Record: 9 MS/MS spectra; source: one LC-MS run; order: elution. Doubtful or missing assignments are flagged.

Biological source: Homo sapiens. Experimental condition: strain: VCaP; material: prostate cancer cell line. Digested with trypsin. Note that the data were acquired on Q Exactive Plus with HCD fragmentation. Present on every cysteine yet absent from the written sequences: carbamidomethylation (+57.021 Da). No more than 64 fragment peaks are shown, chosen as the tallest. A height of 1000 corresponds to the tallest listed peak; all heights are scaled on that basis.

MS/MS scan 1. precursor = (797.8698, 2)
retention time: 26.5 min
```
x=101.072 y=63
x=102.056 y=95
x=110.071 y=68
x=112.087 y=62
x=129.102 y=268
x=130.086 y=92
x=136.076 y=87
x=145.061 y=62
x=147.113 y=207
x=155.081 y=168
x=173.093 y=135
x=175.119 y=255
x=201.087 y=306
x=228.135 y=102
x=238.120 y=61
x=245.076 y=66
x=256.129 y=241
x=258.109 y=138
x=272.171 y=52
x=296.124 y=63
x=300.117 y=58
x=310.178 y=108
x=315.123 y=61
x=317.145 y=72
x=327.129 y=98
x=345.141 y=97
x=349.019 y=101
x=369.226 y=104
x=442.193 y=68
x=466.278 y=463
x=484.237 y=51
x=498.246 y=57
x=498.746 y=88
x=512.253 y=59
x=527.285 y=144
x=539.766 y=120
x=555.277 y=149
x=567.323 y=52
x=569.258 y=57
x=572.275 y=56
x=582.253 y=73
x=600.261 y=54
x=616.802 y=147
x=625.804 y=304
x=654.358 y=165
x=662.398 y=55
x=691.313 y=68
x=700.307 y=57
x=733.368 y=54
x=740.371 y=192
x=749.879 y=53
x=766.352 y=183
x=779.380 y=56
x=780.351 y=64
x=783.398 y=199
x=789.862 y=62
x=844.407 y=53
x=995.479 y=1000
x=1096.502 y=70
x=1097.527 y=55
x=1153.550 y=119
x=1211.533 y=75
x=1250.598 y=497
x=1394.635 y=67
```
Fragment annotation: 102.056 is Imm-E, 112.087 is Imm-R-NH3, 145.061 is internal GS, 155.081 is internal PG, 173.093 is a2, 175.119 is y1, 201.087 is b2, 238.120 is internal PGT-H2O, 245.076 is internal DE, 256.129 is internal PGT, 258.109 is b3, 272.171 is y2, 317.145 is a4, 327.129 is b4-H2O, 345.141 is b4, 369.226 is y3, 442.193 is b5, 466.278 is y4, 498.246 is y9++, 539.766 is y10-H2O++, 567.323 is y5, 582.253 is b7-H2O, 600.261 is b7, 616.802 is y12-H2O++, 625.804 is y12++, 654.358 is y6, 783.398 is y7, 995.479 is y9, 1153.550 is y11, 1250.598 is y12
Peptide: AEGSPGTPDESTPPPR
Certainty: confident, 99%

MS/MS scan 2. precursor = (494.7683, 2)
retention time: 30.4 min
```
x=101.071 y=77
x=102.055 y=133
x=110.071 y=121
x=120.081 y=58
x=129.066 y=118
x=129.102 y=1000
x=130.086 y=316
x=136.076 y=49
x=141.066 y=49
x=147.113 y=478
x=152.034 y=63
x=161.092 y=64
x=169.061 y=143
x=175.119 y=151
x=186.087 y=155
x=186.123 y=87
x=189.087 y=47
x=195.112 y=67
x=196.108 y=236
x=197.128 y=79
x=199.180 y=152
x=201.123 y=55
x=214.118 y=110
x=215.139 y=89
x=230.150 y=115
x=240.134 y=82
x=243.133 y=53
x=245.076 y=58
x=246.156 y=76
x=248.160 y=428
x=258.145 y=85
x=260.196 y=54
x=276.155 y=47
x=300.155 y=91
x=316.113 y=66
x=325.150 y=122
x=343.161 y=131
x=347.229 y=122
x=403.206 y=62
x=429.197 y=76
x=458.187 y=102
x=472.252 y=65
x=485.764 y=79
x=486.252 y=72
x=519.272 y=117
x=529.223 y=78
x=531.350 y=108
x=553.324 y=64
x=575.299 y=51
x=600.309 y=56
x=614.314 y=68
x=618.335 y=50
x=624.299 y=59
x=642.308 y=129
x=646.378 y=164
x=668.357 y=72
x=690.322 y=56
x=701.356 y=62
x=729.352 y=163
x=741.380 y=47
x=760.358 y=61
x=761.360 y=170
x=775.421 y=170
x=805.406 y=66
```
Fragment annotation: 102.055 is Imm-E, 129.102 is y1-H2O, 130.086 is y1-NH3, 147.113 is y1, 186.123 is a2, 196.108 is b2-H2O, 201.123 is internal VT, 214.118 is b2, 230.150 is y2-H2O, 240.134 is internal KE-H2O, 245.076 is internal ED, 248.160 is y2, 258.145 is internal KE, 300.155 is internal DAL, 316.113 is internal EDA, 325.150 is b3-H2O, 343.161 is b3, 347.229 is y3, 429.197 is internal EDAL, 458.187 is b4, 485.764 is precursor-H2O++, 486.252 is precursor-NH3++, 529.223 is b5, 531.350 is y5, 614.314 is a6, 624.299 is b6-H2O, 642.308 is b6, 646.378 is y6, 741.380 is b7, 775.421 is y7
Peptide: [+27.9949]-GKEDALVTK
Certainty: fairly confident, 85%

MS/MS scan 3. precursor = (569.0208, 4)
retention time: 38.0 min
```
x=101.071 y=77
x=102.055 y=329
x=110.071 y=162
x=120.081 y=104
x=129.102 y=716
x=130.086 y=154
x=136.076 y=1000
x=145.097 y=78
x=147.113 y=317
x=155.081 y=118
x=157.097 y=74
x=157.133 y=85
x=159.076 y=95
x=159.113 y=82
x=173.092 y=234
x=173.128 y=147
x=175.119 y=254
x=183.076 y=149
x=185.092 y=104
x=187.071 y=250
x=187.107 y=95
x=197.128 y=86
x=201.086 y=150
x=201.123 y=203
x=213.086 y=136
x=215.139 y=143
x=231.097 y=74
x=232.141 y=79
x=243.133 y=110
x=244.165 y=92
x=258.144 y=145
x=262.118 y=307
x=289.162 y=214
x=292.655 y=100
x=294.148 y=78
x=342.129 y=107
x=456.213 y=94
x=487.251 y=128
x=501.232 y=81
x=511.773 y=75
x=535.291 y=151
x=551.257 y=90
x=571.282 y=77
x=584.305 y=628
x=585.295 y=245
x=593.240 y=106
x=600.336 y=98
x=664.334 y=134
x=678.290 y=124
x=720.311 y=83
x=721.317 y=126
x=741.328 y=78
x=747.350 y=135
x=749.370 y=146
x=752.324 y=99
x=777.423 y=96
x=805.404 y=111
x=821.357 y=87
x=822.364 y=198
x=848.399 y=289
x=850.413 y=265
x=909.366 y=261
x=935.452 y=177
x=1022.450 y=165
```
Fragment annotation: 101.071 is Imm-Q, 102.055 is Imm-E, 129.102 is y1-H2O, 130.086 is y1-NH3, 136.076 is Imm-Y, 147.113 is y1, 258.144 is y2-NH3, 292.655 is y5++, 342.129 is b3-NH3, 487.251 is b4, 501.232 is b10++, 584.305 is y5, 721.317 is y13-NH3++
Peptide: KN[+0.9840]DKEAAGEGPALYEDPPDQK
Certainty: tentative, 55%

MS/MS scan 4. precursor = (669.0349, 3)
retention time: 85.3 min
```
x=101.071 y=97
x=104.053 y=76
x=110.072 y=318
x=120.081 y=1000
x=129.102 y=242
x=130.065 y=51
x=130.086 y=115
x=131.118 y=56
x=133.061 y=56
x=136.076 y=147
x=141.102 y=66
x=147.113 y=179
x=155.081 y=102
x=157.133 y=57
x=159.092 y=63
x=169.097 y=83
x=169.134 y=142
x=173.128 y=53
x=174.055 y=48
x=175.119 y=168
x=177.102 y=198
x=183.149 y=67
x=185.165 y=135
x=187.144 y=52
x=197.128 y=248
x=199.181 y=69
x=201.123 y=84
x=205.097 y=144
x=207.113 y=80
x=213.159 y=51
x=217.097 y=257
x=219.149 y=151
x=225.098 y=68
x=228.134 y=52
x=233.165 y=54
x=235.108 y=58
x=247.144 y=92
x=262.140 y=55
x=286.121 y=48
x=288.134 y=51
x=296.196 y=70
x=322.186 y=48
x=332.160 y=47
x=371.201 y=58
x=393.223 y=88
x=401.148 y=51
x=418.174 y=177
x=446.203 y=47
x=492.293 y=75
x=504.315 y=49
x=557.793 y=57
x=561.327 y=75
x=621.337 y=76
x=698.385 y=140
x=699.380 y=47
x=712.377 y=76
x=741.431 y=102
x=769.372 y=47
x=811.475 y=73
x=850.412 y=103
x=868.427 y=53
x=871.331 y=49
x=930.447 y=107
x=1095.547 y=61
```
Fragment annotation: 110.072 is Imm-H, 129.102 is y1-H2O, 130.086 is y1-NH3, 147.113 is y1, 159.092 is Imm-W, 262.140 is y2, 332.160 is b2, 446.203 is b3, 561.327 is y5, 698.385 is y6, 769.372 is b6, 811.475 is y7, 850.412 is b7-H2O, 868.427 is b7, 1095.547 is b9
Peptide: IW[+31.9898]NVHSVLNVLHSLVDK
Certainty: fairly confident, 90%

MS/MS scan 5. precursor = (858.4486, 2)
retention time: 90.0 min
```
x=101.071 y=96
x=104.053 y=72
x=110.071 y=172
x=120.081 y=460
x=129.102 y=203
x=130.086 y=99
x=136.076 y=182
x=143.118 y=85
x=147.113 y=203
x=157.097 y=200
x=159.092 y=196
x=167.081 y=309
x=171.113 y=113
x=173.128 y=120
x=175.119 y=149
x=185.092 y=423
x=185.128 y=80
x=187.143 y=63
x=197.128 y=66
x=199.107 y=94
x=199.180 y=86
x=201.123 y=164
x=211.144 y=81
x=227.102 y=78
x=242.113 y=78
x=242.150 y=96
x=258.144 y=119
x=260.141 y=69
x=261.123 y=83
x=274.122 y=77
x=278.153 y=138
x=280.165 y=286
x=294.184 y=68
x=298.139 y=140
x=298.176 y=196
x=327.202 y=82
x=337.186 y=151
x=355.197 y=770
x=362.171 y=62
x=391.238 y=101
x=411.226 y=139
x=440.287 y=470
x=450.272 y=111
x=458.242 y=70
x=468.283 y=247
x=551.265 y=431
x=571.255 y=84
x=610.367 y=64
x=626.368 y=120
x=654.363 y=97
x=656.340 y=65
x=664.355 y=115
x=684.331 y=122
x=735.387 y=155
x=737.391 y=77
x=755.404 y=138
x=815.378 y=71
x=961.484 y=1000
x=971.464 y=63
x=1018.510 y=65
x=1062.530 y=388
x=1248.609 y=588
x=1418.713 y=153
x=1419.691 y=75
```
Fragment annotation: 104.053 is Imm-M, 129.102 is y1-H2O, 130.086 is y1-NH3, 143.118 is internal LG-CO, 147.113 is y1, 157.097 is a2, 159.092 is Imm-W, 167.081 is b2-H2O, 171.113 is internal LG, 173.128 is internal SL-CO, 185.092 is b2, 185.128 is internal AI, 199.107 is internal TP, 201.123 is internal SL, 227.102 is internal PE, 258.144 is internal SLG, 260.141 is y2-H2O, 261.123 is y2-NH3, 274.122 is internal IC, 278.153 is y2, 280.165 is b3-H2O, 298.139 is internal PEA, 298.176 is b3, 327.202 is a4, 337.186 is b4-H2O, 355.197 is b4, 391.238 is y3, 411.226 is internal PEAI, 440.287 is a5, 450.272 is b5-H2O, 458.242 is internal GIWT, 468.283 is b5, 551.265 is y4, 571.255 is internal PEAIC, 626.368 is a6, 654.363 is b6, 664.355 is y5, 735.387 is y6, 737.391 is b7-H2O, 755.404 is b7, 961.484 is y8, 1062.530 is y9, 1248.609 is y10, 1418.713 is y12
Peptide: PSLGIWTPEAICLMK
Certainty: confident, 99%

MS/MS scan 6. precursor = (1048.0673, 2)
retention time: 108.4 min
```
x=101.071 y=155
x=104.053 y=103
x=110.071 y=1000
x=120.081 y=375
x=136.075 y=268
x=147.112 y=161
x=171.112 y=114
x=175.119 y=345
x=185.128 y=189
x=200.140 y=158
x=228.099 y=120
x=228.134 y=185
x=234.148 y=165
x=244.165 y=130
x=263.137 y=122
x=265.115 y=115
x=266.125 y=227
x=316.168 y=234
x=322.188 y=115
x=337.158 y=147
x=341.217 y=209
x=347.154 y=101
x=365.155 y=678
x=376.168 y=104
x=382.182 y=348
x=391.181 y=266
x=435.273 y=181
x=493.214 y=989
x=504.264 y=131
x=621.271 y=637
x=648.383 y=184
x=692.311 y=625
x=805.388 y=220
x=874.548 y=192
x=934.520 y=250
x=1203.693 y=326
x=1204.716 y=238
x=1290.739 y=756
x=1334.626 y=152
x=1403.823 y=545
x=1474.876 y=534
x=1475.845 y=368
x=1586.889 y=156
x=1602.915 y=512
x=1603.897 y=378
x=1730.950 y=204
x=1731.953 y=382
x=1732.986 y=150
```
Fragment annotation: 101.071 is Imm-Q, 110.071 is Imm-H, 120.081 is Imm-F, 175.119 is y1, 185.128 is internal AL, 200.140 is internal LN-CO, 228.099 is b2, 228.134 is internal LN, 266.125 is internal QH, 322.188 is y2, 337.158 is a3, 341.217 is internal LLN, 365.155 is b3, 435.273 is y3, 493.214 is b4, 621.271 is b5, 648.383 is y5, 692.311 is b6, 805.388 is b7, 874.548 is y7, 934.520 is y16++, 1203.693 is y10, 1290.739 is y11, 1403.823 is y12, 1474.876 is y13, 1602.915 is y14, 1730.950 is y15, 1731.953 is y15 iso1
Peptide: [+27.9949]-AQHQQALSSLELLNVLFR
Certainty: fairly confident, 85%

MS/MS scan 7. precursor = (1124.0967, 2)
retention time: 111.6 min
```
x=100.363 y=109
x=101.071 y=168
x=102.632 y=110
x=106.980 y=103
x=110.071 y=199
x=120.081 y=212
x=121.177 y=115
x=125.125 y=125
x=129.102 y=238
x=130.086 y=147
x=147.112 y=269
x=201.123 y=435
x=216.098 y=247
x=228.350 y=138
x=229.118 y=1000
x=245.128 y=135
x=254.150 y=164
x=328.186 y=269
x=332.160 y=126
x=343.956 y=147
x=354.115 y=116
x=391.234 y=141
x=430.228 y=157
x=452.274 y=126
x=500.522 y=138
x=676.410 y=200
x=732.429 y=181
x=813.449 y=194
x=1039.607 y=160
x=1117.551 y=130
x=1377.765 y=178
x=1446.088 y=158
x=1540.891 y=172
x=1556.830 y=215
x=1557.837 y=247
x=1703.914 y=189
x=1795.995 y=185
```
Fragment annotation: 101.071 is Imm-Q, 110.071 is Imm-H, 120.081 is Imm-F, 129.102 is y1-H2O, 130.086 is y1-NH3, 147.112 is y1, 201.123 is a2, 216.098 is internal SQ, 229.118 is b2, 328.186 is b3, 391.234 is y3, 676.410 is y6, 813.449 is y7, 1556.830 is y14, 1557.837 is y14 iso1, 1703.914 is y15
Peptide: DIVSQFGMETVILHTALMLK isolated at M+1
Certainty: leaning, 75%
Runners-up: DIVSQ[+0.9840]FGMETVILHTALMLK - doubtful, 15%

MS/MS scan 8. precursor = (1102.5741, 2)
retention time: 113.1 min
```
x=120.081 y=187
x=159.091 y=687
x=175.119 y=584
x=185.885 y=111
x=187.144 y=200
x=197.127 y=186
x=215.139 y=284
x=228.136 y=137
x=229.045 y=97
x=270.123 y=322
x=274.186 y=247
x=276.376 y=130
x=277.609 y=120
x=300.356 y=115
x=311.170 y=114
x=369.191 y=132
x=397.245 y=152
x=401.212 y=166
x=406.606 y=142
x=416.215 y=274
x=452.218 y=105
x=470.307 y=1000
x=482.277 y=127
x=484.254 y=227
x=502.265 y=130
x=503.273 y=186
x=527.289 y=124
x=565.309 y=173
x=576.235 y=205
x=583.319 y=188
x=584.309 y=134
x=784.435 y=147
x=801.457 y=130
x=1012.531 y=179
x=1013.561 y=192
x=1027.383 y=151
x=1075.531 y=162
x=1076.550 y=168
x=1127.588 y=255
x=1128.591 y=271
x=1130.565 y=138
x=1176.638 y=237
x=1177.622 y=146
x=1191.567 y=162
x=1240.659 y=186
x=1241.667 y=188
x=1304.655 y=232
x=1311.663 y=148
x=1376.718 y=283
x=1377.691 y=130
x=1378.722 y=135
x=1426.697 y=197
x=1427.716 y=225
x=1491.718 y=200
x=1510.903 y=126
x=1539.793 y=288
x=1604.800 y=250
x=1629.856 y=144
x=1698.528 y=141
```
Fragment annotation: 159.091 is Imm-W, 175.119 is y1, 187.144 is a2, 197.127 is b2-H2O, 215.139 is b2, 274.186 is y2, 401.212 is b3, 470.307 is y4, 484.254 is b4-H2O, 502.265 is b4, 583.319 is b5-H2O, 784.435 is y6-NH3, 801.457 is y6, 1013.561 is b9, 1076.550 is y8, 1128.591 is b10, 1191.567 is y9, 1240.659 is y10-CH4SO, 1241.667 is y10-CH4SO iso1, 1304.655 is y10
Peptide: TLWTVLDAIDQM[+15.9949]W[+31.9898]LPVVR
Certainty: fairly confident, 90%

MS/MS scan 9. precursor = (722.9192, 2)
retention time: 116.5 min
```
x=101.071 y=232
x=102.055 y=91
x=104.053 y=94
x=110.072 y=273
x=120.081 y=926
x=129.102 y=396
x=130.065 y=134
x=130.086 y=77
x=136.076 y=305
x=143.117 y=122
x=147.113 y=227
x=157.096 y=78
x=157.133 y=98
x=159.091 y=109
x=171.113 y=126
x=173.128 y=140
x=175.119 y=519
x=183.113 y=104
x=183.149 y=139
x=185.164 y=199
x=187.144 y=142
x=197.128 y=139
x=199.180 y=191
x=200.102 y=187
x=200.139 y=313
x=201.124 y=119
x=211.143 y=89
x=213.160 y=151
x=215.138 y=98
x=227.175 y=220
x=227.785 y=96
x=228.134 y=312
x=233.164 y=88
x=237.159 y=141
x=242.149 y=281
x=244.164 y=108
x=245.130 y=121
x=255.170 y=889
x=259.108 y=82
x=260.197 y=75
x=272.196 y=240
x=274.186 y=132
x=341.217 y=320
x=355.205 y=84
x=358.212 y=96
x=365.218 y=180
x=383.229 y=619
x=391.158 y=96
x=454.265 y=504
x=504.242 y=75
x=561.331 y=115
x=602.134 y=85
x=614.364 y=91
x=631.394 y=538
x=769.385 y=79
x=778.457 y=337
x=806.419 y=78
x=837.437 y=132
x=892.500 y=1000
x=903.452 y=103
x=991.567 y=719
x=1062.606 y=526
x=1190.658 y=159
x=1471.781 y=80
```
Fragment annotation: 101.071 is Imm-Q, 120.081 is Imm-F, 143.117 is internal AV-CO, 171.113 is internal AV, 175.119 is y1, 185.164 is internal LV-CO, 200.102 is internal QA, 213.160 is internal LV, 227.175 is a2, 237.159 is b2-H2O, 242.149 is internal LQ, 255.170 is b2, 274.186 is y2, 358.212 is internal PFL, 365.218 is b3-H2O, 383.229 is b3, 454.265 is b4, 614.364 is y5-NH3, 631.394 is y5, 778.457 is y6, 892.500 is y7, 991.567 is y8, 1062.606 is y9, 1190.658 is y10
Peptide: [+27.9949]-ILQAVNFPFLVR
Certainty: fairly confident, 85%